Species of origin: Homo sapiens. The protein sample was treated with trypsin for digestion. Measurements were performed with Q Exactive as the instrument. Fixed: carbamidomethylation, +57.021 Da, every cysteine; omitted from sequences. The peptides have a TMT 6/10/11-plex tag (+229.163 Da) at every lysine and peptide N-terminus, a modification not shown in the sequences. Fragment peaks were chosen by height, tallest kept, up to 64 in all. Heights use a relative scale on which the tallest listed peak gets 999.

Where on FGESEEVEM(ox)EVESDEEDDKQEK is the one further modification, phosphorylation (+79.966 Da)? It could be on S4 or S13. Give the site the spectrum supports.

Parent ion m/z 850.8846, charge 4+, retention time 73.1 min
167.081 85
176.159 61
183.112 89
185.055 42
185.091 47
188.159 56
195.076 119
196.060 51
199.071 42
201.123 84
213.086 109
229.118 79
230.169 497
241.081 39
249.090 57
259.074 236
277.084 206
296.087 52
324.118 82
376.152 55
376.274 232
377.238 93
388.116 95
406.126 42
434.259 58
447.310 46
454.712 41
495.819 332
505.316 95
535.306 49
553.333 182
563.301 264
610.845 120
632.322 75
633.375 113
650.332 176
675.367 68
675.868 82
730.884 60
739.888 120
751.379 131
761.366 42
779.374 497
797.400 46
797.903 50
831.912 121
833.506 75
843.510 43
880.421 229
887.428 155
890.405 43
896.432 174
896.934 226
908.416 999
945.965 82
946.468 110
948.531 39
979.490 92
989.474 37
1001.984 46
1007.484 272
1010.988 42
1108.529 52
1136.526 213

Compatible with b5 at 779.374, b6 at 908.416 and b7 at 1007.484: S13. Not compatible: S4. With the modification at S13, the peptide reads FGESEEVEM(ox)EVES(ph)DEEDDKQEK.

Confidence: firm, 99%
Marked peaks: 908.416 (b6); 779.374 (b5); 230.169 (intact tag); 495.819 (y4^2+); 1007.484 (b7); 563.301 (b3); 259.074 (internal-EM(ox)-H2O); 376.274 (y1); 880.421 (a6); 896.934 (y11-H3PO4^2+ isotope); 1136.526 (b8); 277.084 (internal-EM(ox)); 553.333 (y5^2+); 650.332 (b4); 896.432 (y11-H3PO4^2+); 751.379 (a5); 831.912 (y10-H3PO4^2+); 739.888 (y8^2+); 610.845 (y6^2+); 633.375 (y3); 946.468 (y12-H3PO4^2+ isotope); 388.116 (internal-EM(ox)E-H2O); 505.316 (y2); 377.238 (b1); 979.490 (a7); 201.123 (internal-EV-CO); 675.868 (y7^2+ isotope); 945.965 (y12-H3PO4^2+); 229.118 (internal-EV); 632.322 (b4-H2O); 675.367 (y7^2+); 730.884 (y8-H2O^2+); 434.259 (b2); 249.090 (internal-EM(ox)-CO); 376.152 (internal-VEM(ox)); 1108.529 (a8); 797.903 (y9^2+ isotope); 535.306 (a3); 797.400 (y9^2+); 890.405 (b6-H2O); 761.366 (b5-H2O); 406.126 (internal-EM(ox)E); 989.474 (b7-H2O)